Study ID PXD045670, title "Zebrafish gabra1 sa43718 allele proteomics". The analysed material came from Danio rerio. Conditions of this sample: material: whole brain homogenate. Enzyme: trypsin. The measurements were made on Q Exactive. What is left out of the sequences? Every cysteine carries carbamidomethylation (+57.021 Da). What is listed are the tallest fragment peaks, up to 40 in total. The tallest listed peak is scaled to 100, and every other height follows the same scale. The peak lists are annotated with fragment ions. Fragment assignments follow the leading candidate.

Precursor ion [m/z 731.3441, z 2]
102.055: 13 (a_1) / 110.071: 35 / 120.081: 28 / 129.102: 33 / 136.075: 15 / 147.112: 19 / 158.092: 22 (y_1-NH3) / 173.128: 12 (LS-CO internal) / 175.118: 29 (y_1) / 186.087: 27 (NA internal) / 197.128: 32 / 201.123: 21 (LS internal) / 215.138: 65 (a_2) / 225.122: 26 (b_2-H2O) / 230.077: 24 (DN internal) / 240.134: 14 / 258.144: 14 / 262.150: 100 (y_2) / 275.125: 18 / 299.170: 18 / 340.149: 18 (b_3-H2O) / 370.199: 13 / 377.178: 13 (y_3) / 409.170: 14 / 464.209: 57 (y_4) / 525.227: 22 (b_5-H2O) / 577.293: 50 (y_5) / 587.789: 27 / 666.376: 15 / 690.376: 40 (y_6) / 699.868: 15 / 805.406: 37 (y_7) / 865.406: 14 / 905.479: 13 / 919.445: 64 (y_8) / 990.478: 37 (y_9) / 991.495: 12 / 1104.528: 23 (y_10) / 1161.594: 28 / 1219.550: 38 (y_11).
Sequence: ELDNANDLLSDSR
Confidence: very high, 99%
Formula: C58H96N18O26 | Error: -0.5 ppm | Matched intensity: 66% | Bond coverage: 11 of 12 | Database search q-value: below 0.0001 | Source protein: Nucleoprotein TPR (tprb, Q5RI09) | Position in protein: 352-364 | Residues whose order the peaks leave open: E1-L2